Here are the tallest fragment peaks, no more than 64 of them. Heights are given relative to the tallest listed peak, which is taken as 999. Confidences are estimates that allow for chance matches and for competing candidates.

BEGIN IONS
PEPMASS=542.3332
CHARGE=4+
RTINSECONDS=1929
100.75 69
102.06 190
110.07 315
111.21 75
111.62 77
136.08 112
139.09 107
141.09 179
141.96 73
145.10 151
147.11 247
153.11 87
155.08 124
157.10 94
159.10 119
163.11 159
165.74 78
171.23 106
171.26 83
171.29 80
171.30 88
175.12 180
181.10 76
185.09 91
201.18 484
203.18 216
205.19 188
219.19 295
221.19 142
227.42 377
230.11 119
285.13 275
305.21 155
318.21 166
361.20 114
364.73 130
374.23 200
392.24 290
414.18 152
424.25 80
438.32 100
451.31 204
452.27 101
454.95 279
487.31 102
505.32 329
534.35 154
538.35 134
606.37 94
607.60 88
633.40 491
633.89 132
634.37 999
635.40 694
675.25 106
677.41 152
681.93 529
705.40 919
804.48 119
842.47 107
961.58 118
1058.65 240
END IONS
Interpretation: (itraq8)-SLEAVPPTK(itraq8)PSK(itraq8) [almost certain]
Molecular formula: C77[13C]21H168N23[15N]3O27 | Calculated monoisotopic mass: 2165.3188 Da | Mass error: -7.0 ppm | Cleavages seen: 10 of 11 | Residues whose order the peaks leave open: P7-T8
What each peak is: y1 = 451.31, y2 = 538.35, y3 = 635.40, y3++ = 318.21, y4++ = 534.35, y6++ = 633.40, y7++ = 681.93, y7+++ = 454.95, b1 = 392.24, b2 = 505.32, b3 = 634.37, b4 = 705.40, b2-H2O = 487.31, a3 = 606.37, a4 = 677.41, Imm-E = 102.06, whole tag = 305.21

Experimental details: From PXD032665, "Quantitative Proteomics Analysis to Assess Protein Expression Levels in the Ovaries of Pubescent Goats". The biological source of the sample is Capra hircus. Experimental condition: strain: Anhui white goat; material: ovary; itraq mix: prepubertal and pubertal ovaries. The protease here was trypsin. The data come from Q Exactive HF.